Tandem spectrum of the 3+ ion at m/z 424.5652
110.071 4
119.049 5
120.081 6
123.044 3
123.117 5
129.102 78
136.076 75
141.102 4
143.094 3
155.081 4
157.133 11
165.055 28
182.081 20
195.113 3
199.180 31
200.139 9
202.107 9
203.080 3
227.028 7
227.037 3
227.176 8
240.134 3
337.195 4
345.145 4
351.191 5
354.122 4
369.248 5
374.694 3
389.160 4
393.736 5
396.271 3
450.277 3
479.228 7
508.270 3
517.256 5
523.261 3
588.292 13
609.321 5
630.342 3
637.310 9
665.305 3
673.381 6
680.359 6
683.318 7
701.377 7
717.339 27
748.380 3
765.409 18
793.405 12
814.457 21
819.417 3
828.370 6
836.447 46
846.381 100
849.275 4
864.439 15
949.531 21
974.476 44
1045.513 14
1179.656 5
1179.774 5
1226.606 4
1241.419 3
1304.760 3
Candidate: LLAKECRLYY
Certainty: almost certain, 99%
Formula: C59H94N14O15S
Theoretical neutral mass: 1270.6744 Da
Bonds covered: 7 of 9
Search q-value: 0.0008
From protein: Proteasome subunit beta type-8 (PSMB8, P28062)
Residues: 130-139
Residues the ladder does not order: C6-R7
Labelled peaks: 846.381 y(6) | 136.076 imm. Y | 974.476 y(7) | 199.180 a(2) | 717.339 y(5) | 814.457 b(7) | 182.081 y(1) | 1045.513 y(8) | 200.139 AK internal | 227.176 b(2) | 479.228 y(7)-NH3++ | 828.370 y(6)-H2O | 517.256 KECR internal | 345.145 y(2) | 389.160 ECR internal | 523.261 y(8)++

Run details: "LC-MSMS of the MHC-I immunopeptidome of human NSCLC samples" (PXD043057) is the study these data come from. Sample species: Homo sapiens. Recorded for this sample: material: lung tumor tissue; clinical group: non-small cell lung carcinoma; extract: MHC class I immunoprecipitation (W6/32), eluted peptides. Note that the peptides were measured with no protease digestion. Data were collected on orbitrap.